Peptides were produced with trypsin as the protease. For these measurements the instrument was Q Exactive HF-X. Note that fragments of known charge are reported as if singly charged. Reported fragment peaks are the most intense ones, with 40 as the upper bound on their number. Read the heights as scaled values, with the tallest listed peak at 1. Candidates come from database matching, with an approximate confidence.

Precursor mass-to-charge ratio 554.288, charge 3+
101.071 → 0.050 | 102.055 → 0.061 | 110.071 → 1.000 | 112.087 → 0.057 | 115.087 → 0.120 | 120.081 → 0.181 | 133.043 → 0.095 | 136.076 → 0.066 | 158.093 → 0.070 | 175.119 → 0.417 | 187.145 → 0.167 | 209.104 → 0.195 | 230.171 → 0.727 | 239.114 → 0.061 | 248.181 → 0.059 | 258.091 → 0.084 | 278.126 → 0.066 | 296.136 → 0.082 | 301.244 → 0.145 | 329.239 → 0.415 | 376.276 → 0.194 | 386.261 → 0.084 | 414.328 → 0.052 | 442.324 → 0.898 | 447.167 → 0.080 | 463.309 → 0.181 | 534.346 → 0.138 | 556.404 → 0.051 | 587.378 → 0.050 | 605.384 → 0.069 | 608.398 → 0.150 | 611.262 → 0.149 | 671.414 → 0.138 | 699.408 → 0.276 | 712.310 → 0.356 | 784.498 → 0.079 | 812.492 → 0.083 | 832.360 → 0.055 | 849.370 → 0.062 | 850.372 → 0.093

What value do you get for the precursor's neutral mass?
1659.842 Da, the result of (m/z minus 1.00728) times 3.

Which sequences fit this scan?
[TMT6plex]-VLPC[Carbamidomethyl]LHTFC[Carbamidomethyl]ER, 0.99

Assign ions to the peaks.
y1 (175.119), y4 (611.262), y5 (712.310), y6 (849.370), b1 (329.239), b2 (442.324), b4 (699.408), b5 (812.492), y1-17 (158.093), y3-17 (447.167), a1 (301.244), a2 (414.328), a4 (671.414), a5 (784.498), int(HT) (239.114), int(PC[Carbamidomethyl]) (258.091), immonium E (102.055), immonium H (110.071), immonium R-17 (112.087), immonium F (120.081), immonium C(cam) (133.043), whole tag (230.171)

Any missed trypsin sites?
None were missed.